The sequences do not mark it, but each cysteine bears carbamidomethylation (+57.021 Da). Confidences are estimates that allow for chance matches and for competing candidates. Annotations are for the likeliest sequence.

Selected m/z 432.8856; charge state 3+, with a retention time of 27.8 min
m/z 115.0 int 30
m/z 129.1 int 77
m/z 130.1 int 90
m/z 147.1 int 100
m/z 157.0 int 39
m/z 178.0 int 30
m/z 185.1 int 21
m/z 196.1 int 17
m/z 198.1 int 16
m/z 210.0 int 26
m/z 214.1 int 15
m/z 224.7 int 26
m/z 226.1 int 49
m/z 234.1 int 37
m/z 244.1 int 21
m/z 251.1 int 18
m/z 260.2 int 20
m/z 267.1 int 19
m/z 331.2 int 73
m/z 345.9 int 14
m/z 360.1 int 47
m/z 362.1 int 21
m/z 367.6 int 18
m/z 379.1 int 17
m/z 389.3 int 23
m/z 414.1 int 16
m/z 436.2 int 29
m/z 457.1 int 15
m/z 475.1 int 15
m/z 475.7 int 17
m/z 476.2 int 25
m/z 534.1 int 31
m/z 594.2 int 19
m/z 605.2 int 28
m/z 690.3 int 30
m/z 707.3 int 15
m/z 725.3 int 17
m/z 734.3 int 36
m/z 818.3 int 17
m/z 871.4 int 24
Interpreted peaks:
129.1: y1-H2O
147.1: y1
157.0: a2
185.1: b2
260.2: y2
367.6: y6++
436.2: y7++
475.7: b8++
476.2: y4
605.2: y5 or y10++
734.3: y6
871.4: y7
First choice: SPQLHEEESLK
Probability correct: 99%
PTMs: none
Mass error: -0.6 ppm
Cleavages seen: 7 of 10
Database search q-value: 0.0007
Cleavage: one end was not made by the enzyme

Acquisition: Proteolytic enzyme: trypsin. Fragmentation type: HCD. Expect fragment mass errors of up to 0.5 m/z.